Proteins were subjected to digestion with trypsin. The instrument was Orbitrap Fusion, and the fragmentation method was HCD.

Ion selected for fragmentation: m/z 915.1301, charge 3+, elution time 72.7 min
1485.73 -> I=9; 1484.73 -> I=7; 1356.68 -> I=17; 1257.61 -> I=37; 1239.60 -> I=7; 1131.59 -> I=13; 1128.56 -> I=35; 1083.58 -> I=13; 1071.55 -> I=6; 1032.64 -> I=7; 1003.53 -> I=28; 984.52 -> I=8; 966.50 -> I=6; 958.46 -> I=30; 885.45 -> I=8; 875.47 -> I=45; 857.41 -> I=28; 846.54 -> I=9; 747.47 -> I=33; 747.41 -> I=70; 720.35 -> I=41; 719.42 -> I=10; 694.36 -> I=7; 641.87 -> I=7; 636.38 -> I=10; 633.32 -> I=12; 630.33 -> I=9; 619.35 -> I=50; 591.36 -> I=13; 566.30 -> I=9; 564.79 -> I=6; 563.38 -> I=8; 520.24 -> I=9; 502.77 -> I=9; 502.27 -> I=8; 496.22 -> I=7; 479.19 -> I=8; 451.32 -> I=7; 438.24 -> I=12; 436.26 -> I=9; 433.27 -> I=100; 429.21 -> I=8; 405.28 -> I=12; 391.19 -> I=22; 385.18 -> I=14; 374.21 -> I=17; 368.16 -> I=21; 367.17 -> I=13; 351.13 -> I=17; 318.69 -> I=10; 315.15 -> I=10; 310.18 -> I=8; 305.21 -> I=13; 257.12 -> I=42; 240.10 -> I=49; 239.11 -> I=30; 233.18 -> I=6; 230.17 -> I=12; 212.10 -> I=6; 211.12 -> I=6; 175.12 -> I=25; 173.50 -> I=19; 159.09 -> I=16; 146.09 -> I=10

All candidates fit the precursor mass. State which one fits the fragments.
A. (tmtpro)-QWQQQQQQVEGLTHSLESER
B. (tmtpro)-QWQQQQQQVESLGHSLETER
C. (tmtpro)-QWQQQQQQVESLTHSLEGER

A ((tmtpro)-QWQQQQQQVEGLTHSLESER). A count of matched b and y ions gives 20 for A, 12 for B and 12 for C.

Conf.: 99%
Fragment ions: y1 (175.12), y3 (391.19), y4 (520.24), y5 (633.32), y6 (720.35), y7 (857.41), y7++ (429.21), y8 (958.46), y9 (1071.55), y10 (1128.56), y10++ (564.79), y11 (1257.61), y12 (1356.68), y13 (1484.73), b1 (433.27), b2 (619.35), b3 (747.41), b4 (875.47), b5 (1003.53), b6 (1131.59), y11-H2O (1239.60), a1 (405.28), a2 (591.36), a3 (719.42), internal TH-CO (211.12), internal TH (239.11), internal QQ (257.12), internal WQ (315.15), internal QQQ (385.18), imm W (159.09), tag ion (305.21), y13 isotope (1485.73)